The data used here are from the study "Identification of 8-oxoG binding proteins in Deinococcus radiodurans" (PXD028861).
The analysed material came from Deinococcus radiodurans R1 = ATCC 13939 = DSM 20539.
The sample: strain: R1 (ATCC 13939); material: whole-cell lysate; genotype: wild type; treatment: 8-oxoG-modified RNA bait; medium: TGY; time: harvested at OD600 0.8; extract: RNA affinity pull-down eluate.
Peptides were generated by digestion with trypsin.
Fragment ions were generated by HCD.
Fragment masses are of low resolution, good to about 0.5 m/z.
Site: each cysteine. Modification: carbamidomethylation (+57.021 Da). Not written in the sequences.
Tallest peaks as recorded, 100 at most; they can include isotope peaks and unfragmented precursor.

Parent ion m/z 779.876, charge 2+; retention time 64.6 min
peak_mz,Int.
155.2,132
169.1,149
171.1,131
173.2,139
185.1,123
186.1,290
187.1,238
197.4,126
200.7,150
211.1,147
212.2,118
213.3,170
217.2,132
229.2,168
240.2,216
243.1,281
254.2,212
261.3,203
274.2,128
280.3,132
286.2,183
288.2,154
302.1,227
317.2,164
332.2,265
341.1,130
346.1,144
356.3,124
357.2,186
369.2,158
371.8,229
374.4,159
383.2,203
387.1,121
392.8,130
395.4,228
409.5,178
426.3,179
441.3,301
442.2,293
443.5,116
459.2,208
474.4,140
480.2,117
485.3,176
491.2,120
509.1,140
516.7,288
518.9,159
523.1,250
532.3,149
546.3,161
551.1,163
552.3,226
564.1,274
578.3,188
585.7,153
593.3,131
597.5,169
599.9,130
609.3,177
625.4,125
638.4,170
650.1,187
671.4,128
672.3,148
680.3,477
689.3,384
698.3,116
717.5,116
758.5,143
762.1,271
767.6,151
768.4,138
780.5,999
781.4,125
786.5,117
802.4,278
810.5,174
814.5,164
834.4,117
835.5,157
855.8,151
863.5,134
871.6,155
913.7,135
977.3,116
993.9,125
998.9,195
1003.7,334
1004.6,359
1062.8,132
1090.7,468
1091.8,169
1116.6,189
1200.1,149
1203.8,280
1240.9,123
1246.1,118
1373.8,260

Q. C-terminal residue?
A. Arginine [R].

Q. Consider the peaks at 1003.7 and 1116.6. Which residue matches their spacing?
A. The gap equals 112.9 and corresponds to leucine or isoleucine (L/I), which has a residue mass of 113.1.

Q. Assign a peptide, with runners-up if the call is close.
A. NAGAEISNLDDLGNR
Estimated confidence: 0.99

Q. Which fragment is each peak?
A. 689.3 y6, 1003.7 y9, 441.3 y4-H2O, 186.1 b2, 243.1 b3, 802.4 y7, 1373.8 y13, 459.2 y4 or y8++, 1116.6 y10, 169.1 b2-NH3, 392.8 y7-H2O++, 671.4 y6-H2O, 625.4 b7-H2O